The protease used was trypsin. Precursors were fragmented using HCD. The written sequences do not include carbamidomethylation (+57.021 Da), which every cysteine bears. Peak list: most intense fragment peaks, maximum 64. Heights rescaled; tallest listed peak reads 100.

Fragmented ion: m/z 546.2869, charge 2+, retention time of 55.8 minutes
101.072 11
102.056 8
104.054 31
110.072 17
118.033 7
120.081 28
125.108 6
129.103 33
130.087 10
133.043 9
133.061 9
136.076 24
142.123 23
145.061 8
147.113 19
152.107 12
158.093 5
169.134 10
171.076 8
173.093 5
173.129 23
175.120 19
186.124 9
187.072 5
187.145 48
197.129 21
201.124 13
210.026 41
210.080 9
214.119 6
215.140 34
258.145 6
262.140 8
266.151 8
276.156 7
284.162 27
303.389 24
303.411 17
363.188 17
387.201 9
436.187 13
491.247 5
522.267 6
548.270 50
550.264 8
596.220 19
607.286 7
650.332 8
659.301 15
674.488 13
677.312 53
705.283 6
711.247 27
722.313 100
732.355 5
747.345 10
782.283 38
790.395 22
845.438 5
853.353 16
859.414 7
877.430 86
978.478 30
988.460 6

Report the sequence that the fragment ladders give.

Neutral precursor mass: 1090.559 Da, from m/z 546.2869 at charge 2+.

Beginning at water plus a proton (19.018), read the y ions from the C-terminus:
y1 147.113: +128.095 = K
y2 262.140: +115.027 = D
y3 363.188: +101.048 = T
y(n) 491.247: +128.059 = a gap, perhaps Q, or A + G
y(n) 548.270: +57.023 = G
y(n) 677.312: +129.042 = E
y(n) 790.395: +113.083 = L/I
y(n) 877.430: +87.035 = S
y(n) 978.478: +101.048 = T
What remains between the final y ion and the whole peptide (MH+)? 113.09 = L/I

Combined: LTSLEG{128.059}TDK. These steps give only the mass of each gap. Any L could be I.

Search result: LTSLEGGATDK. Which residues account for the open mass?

128.059 Da is GA, whose residues add up to 128.059.
Calculated mass 1090.551 Da; observed 1090.559 Da.

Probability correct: 0.99
Annotation:
imm E	102.056
y1-H2O	129.103
y1-NH3	130.087
y1	147.113
a2	187.145
b2-H2O	197.129
b2	215.140
y2	262.140
b3-H2O	284.162
y3	363.188
y5	491.247
y6	548.270
y7-H2O	659.301
y7	677.312
y8	790.395
y9-H2O	859.414
y9	877.430
y10	978.478